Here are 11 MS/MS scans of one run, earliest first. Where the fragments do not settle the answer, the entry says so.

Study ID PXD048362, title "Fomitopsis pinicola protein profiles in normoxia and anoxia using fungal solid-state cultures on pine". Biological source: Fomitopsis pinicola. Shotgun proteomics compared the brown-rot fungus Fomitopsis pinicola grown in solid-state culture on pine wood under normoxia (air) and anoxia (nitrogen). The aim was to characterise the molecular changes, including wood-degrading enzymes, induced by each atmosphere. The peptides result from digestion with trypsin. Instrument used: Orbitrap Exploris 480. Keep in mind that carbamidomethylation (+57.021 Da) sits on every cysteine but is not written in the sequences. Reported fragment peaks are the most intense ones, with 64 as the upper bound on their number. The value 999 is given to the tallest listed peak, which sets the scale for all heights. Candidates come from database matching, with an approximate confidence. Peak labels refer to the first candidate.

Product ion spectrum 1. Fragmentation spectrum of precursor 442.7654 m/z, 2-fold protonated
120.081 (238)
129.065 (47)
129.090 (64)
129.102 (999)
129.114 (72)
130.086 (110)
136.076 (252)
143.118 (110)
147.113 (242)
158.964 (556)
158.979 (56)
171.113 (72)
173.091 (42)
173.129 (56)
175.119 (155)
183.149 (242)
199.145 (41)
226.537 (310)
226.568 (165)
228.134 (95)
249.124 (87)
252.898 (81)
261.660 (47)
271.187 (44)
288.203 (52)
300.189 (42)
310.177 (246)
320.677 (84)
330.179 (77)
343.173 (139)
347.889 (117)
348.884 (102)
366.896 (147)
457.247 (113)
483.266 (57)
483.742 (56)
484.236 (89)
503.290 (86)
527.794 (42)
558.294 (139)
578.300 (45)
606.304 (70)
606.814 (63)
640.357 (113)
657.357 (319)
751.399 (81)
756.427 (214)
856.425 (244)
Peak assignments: 147.113 = y1 +K, 310.177 = y2 +Y, 457.247 = y3 +F, 558.294 = y4 +T, 657.357 = y5 +V, 756.427 = y6 +V, 129.102 = y1-H2O, 130.086 = y1-NH3, 120.081 = imm(F), 136.076 = imm(Y)
Sequence: KVVTFYK, firm, 99%
PTMs: none | Explained intensity: 41% | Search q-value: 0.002

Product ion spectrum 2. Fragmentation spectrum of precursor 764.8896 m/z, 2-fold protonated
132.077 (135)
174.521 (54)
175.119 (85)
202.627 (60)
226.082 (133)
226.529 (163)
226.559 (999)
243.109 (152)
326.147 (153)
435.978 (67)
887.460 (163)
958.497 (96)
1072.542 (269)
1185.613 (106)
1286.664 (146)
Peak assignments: 175.119 = y1 +R, 887.460 = y8, 958.497 = y9 +A, 1072.542 = y10 +N, 1185.613 = y11 +L, 1286.664 = y12 +T, 243.109 = b2 +NQ, 226.082 = b2-NH3, 326.147 = b3-H2O
Sequence: NQTLNASNSPIVDR, good, 90%
PTMs: none | Explained intensity: 47% | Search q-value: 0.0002

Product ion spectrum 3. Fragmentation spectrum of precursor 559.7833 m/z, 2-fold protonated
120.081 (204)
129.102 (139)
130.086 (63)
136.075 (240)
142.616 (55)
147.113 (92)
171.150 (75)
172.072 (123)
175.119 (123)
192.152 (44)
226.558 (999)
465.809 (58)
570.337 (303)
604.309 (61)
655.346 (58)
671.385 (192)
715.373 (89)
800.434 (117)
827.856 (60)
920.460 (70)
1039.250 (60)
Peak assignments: 175.119 = y1 +R, 570.337 = y5, 671.385 = y6 +T, 800.434 = y7 +E, 172.072 = b2 +GN, 120.081 = imm(F)
Sequence: GNFETPGQLR, firm, 99%
PTMs: none | Explained intensity: 33% | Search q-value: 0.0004

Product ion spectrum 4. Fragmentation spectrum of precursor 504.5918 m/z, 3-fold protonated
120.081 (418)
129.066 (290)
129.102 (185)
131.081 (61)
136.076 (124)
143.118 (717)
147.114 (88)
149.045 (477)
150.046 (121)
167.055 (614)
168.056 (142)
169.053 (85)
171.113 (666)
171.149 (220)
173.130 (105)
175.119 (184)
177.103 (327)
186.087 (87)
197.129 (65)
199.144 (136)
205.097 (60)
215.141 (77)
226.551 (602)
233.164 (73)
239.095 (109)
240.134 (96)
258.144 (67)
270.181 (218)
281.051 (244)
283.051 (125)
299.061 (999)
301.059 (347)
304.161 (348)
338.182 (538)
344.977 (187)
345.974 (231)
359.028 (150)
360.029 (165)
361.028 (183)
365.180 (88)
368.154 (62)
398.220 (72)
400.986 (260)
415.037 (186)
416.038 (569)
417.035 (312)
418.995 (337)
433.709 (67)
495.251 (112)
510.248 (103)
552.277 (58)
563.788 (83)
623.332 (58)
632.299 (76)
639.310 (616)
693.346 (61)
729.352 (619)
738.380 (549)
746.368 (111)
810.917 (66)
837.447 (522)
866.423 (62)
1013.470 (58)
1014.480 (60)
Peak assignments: 175.119 = y1 +R, 304.161 = y2 +E, 632.299 = y6, 729.352 = y7 +P, 365.180 = y7++, 433.709 = y8++ +H, 1013.470 = y9 +F, 563.788 = y10++ +L, 129.066 = b2 +GA, 186.087 = b3 +G, 120.081 = imm(F), 1014.480 = y9 iso1
Sequence: GAGTVLFHPGVGDER, firm, 99%
PTMs: none | Explained intensity: 16% | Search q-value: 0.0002

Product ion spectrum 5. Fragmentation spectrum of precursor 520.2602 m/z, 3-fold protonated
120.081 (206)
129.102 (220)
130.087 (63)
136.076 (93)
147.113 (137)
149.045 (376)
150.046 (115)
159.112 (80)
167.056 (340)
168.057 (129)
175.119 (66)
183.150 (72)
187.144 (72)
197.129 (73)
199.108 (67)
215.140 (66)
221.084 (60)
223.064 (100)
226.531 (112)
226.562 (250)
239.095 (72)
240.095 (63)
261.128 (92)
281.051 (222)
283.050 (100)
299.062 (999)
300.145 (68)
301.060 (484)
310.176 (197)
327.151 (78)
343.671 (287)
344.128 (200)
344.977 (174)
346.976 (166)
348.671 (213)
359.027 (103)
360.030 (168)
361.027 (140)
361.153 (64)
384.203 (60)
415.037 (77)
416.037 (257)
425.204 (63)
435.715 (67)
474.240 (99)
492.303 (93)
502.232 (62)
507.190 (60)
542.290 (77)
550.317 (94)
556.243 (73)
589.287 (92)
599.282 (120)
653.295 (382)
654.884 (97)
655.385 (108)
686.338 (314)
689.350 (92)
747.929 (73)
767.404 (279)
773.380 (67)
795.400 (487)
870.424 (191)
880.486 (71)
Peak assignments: 175.119 = y1 +R, 589.287 = y5, 686.338 = y6 +P, 343.671 = y6++, 870.424 = y8 +PS, 435.715 = y8++, 689.350 = b6, 120.081 = imm(F), 136.076 = imm(Y)
Sequence: FPTLTEPSPGYHGR, good, 90%
PTMs: none | Explained intensity: 14% | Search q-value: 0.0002
Likely co-fragmented peptide: SEREPPVIPMDYK, charge 3, m/z 520.93; its peaks: 147.113 = y1, 310.176 = y2, 425.204 = y3, 556.243 = y4, 599.282 = b5, 653.295 = y5, 795.400 = b7

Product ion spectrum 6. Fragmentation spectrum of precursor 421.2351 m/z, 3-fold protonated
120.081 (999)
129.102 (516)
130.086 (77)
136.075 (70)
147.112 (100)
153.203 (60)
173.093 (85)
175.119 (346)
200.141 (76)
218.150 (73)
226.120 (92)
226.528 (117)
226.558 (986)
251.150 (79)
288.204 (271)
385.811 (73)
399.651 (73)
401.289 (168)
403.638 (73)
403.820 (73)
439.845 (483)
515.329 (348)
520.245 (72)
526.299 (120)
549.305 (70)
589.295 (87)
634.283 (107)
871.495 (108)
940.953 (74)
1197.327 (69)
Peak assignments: 175.119 = y1 +R, 288.204 = y2 +L, 401.289 = y3 +I, 515.329 = y4 +N, 871.495 = y7 +ENL, 520.245 = b4, 634.283 = b5 +N, 549.305 = y9-NH3++, 120.081 = imm(F)
Sequence: FDKENLNILR, firm, 99%
PTMs: none | Explained intensity: 42% | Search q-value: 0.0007

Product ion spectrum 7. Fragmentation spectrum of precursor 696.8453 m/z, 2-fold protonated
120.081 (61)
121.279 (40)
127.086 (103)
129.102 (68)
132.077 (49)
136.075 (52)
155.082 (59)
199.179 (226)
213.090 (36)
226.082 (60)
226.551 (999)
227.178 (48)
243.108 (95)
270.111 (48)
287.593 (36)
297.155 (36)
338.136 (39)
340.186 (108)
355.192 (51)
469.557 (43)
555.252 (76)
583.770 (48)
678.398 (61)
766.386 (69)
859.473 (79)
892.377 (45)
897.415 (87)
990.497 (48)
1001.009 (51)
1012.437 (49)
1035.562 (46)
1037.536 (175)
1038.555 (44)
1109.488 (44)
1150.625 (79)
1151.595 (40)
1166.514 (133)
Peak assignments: 897.415 = y7, 1012.437 = y8 +D, 1109.488 = y9 +P, 555.252 = y9++, 1166.514 = y10 +G, 583.770 = y10++, 227.178 = b2 +LI, 129.102 = y1-H2O, 199.179 = a2, 270.111 = internal GPD, 120.081 = imm(F)
Sequence: LIGPDSCDFIQK, good, 90%
PTMs: only the fixed ones | Explained intensity: 26% | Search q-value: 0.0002

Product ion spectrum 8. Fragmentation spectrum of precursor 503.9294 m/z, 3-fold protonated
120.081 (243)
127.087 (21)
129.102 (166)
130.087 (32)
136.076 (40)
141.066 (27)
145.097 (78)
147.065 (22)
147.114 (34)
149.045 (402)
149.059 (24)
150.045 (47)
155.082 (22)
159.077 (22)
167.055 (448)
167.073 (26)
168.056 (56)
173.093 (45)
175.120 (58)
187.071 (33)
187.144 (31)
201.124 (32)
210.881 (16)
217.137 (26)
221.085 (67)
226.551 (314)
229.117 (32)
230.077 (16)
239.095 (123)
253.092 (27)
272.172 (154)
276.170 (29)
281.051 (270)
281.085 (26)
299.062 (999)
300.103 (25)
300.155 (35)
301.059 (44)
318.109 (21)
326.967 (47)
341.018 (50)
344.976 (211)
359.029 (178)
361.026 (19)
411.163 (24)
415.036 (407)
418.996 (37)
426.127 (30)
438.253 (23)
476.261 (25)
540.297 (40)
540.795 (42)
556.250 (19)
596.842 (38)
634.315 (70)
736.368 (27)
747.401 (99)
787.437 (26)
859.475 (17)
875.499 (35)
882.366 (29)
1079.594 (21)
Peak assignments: 175.120 = y1 +R, 276.170 = y2 +T, 634.315 = y5 +ETQ, 747.401 = y6 +L, 875.499 = y7 +K, 438.253 = y7++, 1079.594 = y9 +GF, 540.297 = y9++, 596.842 = y10++ +L, 187.071 = b2 +AD, 318.109 = b3 +M, 300.103 = b3-H2O, 159.077 = a2, 120.081 = imm(F), 540.795 = y9++ iso1
Sequence: ADMLGFKLETQTR, good, 90%
PTMs: none | Explained intensity: 14% | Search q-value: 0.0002

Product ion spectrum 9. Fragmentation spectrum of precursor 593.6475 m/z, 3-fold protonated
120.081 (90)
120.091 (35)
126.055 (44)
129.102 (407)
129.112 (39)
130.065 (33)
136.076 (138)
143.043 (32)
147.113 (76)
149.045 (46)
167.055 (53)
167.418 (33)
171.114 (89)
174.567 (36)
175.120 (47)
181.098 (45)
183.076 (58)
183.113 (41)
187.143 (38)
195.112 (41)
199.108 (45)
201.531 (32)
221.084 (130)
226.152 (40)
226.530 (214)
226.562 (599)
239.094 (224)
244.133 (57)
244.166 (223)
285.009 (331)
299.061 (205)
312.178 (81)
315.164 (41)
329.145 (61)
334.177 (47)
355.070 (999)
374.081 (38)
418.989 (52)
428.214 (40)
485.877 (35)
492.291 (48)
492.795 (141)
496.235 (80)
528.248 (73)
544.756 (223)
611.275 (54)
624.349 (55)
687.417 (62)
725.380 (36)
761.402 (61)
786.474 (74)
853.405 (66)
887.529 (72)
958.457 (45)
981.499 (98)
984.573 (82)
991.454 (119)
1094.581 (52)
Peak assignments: 175.120 = y1 +R, 611.275 = y5, 853.405 = y7 +EI, 981.499 = y8 +K, 1094.581 = y9 +I, 761.402 = y13++, 334.177 = b6-H2O++, 129.112 = imm(R), 136.076 = imm(Y)
Sequence: EKVNDVIKEIESYGR, good, 85%
PTMs: none | Explained intensity: 9% | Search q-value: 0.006

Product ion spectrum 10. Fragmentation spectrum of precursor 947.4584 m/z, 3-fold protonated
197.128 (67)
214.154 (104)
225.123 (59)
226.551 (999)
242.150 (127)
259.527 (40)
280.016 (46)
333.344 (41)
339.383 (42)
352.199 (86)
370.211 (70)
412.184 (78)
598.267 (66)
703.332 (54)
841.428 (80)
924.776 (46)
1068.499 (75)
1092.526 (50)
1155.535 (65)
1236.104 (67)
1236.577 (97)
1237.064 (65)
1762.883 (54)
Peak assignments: 598.267 = y4, 1068.499 = y8, 1236.104 = y20++, 242.150 = b2 +QL, 370.211 = b3 +Q, 225.123 = b2-NH3, 352.199 = b3-H2O, 214.154 = a2, 412.184 = internal QPGE
Sequence: QLQPGEQWIVNNDHLVAWNCQYK, tentative, 60%

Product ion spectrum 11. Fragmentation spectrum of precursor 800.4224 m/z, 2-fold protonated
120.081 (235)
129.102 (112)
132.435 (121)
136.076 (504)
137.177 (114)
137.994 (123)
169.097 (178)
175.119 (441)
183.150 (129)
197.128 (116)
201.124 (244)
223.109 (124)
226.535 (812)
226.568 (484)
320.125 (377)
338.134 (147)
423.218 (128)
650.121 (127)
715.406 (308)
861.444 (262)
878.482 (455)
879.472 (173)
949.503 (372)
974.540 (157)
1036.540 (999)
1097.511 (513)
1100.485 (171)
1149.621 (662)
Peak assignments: 175.119 = y1 +R, 715.406 = y7, 878.482 = y8 +Y, 949.503 = y9 +A, 1036.540 = y10 +S, 1149.621 = y11 +L, 338.134 = b3 +YSS, 861.444 = y8-NH3, 320.125 = b3-H2O, 223.109 = a2, 201.124 = internal SI, 136.076 = imm(Y)
Sequence: YSSILSAYGLALADR, firm, 99%
PTMs: none | Explained intensity: 57% | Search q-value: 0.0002